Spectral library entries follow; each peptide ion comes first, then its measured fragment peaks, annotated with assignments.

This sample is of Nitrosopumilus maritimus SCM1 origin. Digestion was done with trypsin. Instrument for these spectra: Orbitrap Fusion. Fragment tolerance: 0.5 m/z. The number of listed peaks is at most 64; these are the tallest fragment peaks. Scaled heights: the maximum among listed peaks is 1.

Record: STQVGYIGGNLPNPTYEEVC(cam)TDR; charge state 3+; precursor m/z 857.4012
add_peak(175.12, 0.27) <y1>; add_peak(212.13, 0.48); add_peak(225.13, 0.16);
add_peak(242.13, 0.36); add_peak(244.22, 0.28); add_peak(299.16, 0.16) <b3-H2O>;
add_peak(342.13, 0.20); add_peak(358.20, 0.28); add_peak(416.31, 0.17) <b4>;
add_peak(491.26, 0.15); add_peak(551.19, 0.21) <y4>; add_peak(618.42, 0.22);
add_peak(635.28, 0.57) <y10^2+>; add_peak(635.82, 0.22); add_peak(636.41, 0.29);
add_peak(650.35, 0.48) <y5>; add_peak(651.40, 0.16); add_peak(665.43, 0.31);
add_peak(666.31, 0.15); add_peak(676.42, 0.16); add_peak(734.28, 0.16);
add_peak(736.88, 0.27); add_peak(740.89, 0.31) <y12^2+>; add_peak(741.36, 0.35);
add_peak(751.28, 0.18); add_peak(779.33, 0.23) <y6>; add_peak(780.45, 0.19);
add_peak(797.35, 0.22) <y13^2+>; add_peak(831.43, 0.21); add_peak(848.47, 0.28);
add_peak(848.95, 0.28); add_peak(849.45, 0.19); add_peak(865.50, 0.24);
add_peak(866.46, 0.38); add_peak(908.38, 0.49) <y7>; add_peak(909.44, 0.23) <y7 13C>;
add_peak(979.49, 0.15); add_peak(980.50, 0.54); add_peak(981.57, 0.23);
add_peak(1071.46, 0.63) <y8>; add_peak(1072.48, 0.43) <y8 13C>; add_peak(1073.51, 0.24);
add_peak(1080.58, 0.87); add_peak(1081.47, 0.24); add_peak(1090.59, 0.30) <b11 or b20^2+>;
add_peak(1093.70, 0.26); add_peak(1172.57, 0.20) <y9>; add_peak(1193.59, 0.19);
add_peak(1194.71, 0.16); add_peak(1256.69, 0.28); add_peak(1269.59, 1.00) <y10>;
add_peak(1270.58, 0.91) <y10 13C>; add_peak(1271.56, 0.15); add_peak(1280.71, 0.16);
add_peak(1371.72, 0.18); add_peak(1372.73, 0.21); add_peak(1383.65, 0.21) <y11>;
add_peak(1452.76, 0.18); add_peak(1462.72, 0.19); add_peak(1472.78, 0.69);
add_peak(1473.77, 0.51); add_peak(1480.66, 0.63) <y12>; add_peak(1481.71, 0.47) <y12 13C>;
add_peak(1482.80, 0.24)
Reliability: near certain

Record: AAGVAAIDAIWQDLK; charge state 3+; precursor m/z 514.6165
add_peak(129.13, 0.16) <y1-H2O>; add_peak(130.08, 0.09); add_peak(132.11, 0.07);
add_peak(136.07, 0.09); add_peak(143.06, 0.21) <b2>; add_peak(147.09, 0.12) <y1>;
add_peak(157.10, 0.12); add_peak(159.10, 0.25) <imm W>; add_peak(185.14, 0.06);
add_peak(191.11, 0.16); add_peak(200.15, 0.09) <b3>; add_peak(219.11, 0.22);
add_peak(228.17, 0.15); add_peak(229.10, 0.07); add_peak(244.19, 0.07);
add_peak(260.22, 0.18) <y2>; add_peak(271.17, 0.18) <a4>; add_peak(272.16, 0.06);
add_peak(298.16, 0.07); add_peak(299.17, 0.19) <b4>; add_peak(300.21, 0.16);
add_peak(315.20, 0.07); add_peak(325.20, 0.08); add_peak(336.72, 0.09);
add_peak(339.21, 0.06); add_peak(342.23, 0.15) <a5>; add_peak(357.24, 0.07) <y3-H2O>;
add_peak(370.22, 0.14) <b5>; add_peak(371.23, 0.09); add_peak(375.25, 0.16) <y3>;
add_peak(396.25, 0.12); add_peak(401.22, 0.12); add_peak(413.23, 0.19) <a6>;
add_peak(414.21, 0.08); add_peak(430.20, 0.15); add_peak(441.26, 0.18) <b6>;
add_peak(442.28, 0.11); add_peak(485.29, 0.10) <y4-H2O>; add_peak(486.29, 0.16);
add_peak(503.32, 0.21) <y4>; add_peak(504.30, 0.08) <y4 13C>; add_peak(526.35, 0.06);
add_peak(543.29, 0.08); add_peak(554.30, 0.07) <b7>; add_peak(556.31, 0.07);
add_peak(564.30, 0.18); add_peak(627.33, 0.06); add_peak(669.34, 0.18) <b8>;
add_peak(670.41, 0.08) <b8 13C>; add_peak(672.42, 0.15); add_peak(689.38, 1.00) <y5>;
add_peak(690.41, 0.34) <y5 13C>; add_peak(711.40, 0.30); add_peak(712.37, 0.11);
add_peak(740.43, 0.08) <b9>; add_peak(773.53, 0.12); add_peak(802.49, 0.18) <y6>;
add_peak(803.45, 0.10) <y6 13C>; add_peak(810.46, 0.23); add_peak(811.45, 0.08);
add_peak(873.50, 0.15) <y7>; add_peak(874.47, 0.06) <y7 13C>; add_peak(988.53, 0.22) <y8>;
add_peak(989.51, 0.15) <y8 13C>
Reliability: near certain

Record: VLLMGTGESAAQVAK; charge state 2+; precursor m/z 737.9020
add_peak(147.14, 0.04) <y1>; add_peak(169.12, 0.06); add_peak(185.18, 0.31) <a2>;
add_peak(199.18, 0.04); add_peak(213.17, 0.81) <b2>; add_peak(214.14, 0.07);
add_peak(217.18, 0.13); add_peak(218.21, 0.10) <y2>; add_peak(227.14, 0.05);
add_peak(245.09, 0.07); add_peak(281.28, 0.08); add_peak(299.25, 0.03) <y3-H2O>;
add_peak(302.14, 0.04); add_peak(317.30, 0.09) <y3>; add_peak(326.33, 0.51) <b3>;
add_peak(327.27, 0.08); add_peak(358.27, 0.03); add_peak(371.23, 0.03);
add_peak(381.35, 0.03); add_peak(428.28, 0.03) <y4-NH3>; add_peak(445.30, 0.09) <y4>;
add_peak(457.30, 0.04) <b4>; add_peak(499.32, 0.04) <y5-NH3>; add_peak(500.43, 0.04);
add_peak(500.83, 0.03); add_peak(501.28, 0.03); add_peak(516.35, 0.09) <y5>;
add_peak(566.31, 0.09) <y12-H2O^2+>; add_peak(566.83, 0.03); add_peak(575.34, 0.08) <y12^2+>;
add_peak(587.39, 0.08) <y6>; add_peak(597.43, 0.03) <b6-H2O>; add_peak(614.40, 0.03);
add_peak(622.87, 0.07); add_peak(623.36, 0.05); add_peak(631.89, 0.08) <y13^2+>;
add_peak(632.37, 0.04); add_peak(674.44, 0.18) <y7>; add_peak(675.41, 0.05) <y7 13C>;
add_peak(702.36, 0.05); add_peak(728.94, 0.05) <prec-H2O^2+>; add_peak(729.51, 0.10);
add_peak(729.93, 0.05); add_peak(783.44, 0.03) <b8-H2O>; add_peak(803.50, 0.08) <y8>;
add_peak(853.49, 0.03); add_peak(860.50, 0.30) <y9>; add_peak(861.01, 0.04);
add_peak(861.55, 0.14); add_peak(932.48, 0.03); add_peak(961.55, 0.23) <y10>;
add_peak(962.56, 0.09) <y10 13C>; add_peak(976.56, 0.06); add_peak(1000.57, 0.16) <y11-H2O>;
add_peak(1001.59, 0.07); add_peak(1018.58, 1.00) <y11>; add_peak(1019.56, 0.36) <y11 13C>;
add_peak(1131.61, 0.07) <y12-H2O>; add_peak(1132.58, 0.04); add_peak(1149.63, 0.57) <y12>;
add_peak(1150.60, 0.33) <y12 13C>; add_peak(1262.72, 0.24) <y13>; add_peak(1263.72, 0.14) <y13 13C>;
add_peak(1300.64, 0.03)
Reliability: near certain